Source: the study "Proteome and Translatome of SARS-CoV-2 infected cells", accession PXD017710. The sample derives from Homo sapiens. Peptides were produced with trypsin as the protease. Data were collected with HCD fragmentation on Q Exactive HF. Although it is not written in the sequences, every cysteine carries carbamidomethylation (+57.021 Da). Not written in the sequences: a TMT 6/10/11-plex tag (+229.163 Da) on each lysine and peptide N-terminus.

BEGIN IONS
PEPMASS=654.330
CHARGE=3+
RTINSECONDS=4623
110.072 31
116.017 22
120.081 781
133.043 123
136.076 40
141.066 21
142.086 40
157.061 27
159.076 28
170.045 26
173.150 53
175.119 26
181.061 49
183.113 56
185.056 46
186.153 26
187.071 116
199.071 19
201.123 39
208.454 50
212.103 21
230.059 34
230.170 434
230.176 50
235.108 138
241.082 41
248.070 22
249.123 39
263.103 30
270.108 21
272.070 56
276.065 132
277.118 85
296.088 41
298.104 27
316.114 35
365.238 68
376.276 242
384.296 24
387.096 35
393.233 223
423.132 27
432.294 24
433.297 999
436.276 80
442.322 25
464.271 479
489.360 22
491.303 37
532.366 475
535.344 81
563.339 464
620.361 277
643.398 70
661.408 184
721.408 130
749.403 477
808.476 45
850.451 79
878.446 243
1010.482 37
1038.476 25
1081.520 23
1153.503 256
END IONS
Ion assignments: 120.081: immonium F, 133.043: immonium C(cam), 136.076: immonium Y, 159.076: GE-CO internal, 187.071: GE internal, 230.170: cleaved tag, 235.108: DF-CO internal, 248.070: CD-CO internal, 249.123: FE-CO internal, 263.103: DF internal, 276.065: CD internal, 277.118: FE internal, 298.104: GEE-H2O internal, 316.114: GEE internal, 365.238: a1, 376.276: y1, 393.233: b1, 423.132: CDF internal, 433.297: y2, 436.276: a2, 464.271: b2, 532.366: y3, 535.344: a3, 563.339: b3, 620.361: b4, 643.398: y4-H2O, 661.408: y4, 721.408: a5, 749.403: b5, 808.476: y5, 850.451: a6, 878.446: b6, 1010.482: a7, 1038.476: b7, 1153.503: b8
Call: YAVGEECDFEVGK - 0.99
Modified residues: only the fixed ones; Elemental formula: C81[13C]8H135N17[15N]2O28S; Theoretical neutral mass: 1959.9654 Da; Backbone bonds with an ion: 12 of 12; Species: Homo sapiens; Order taken from the database: none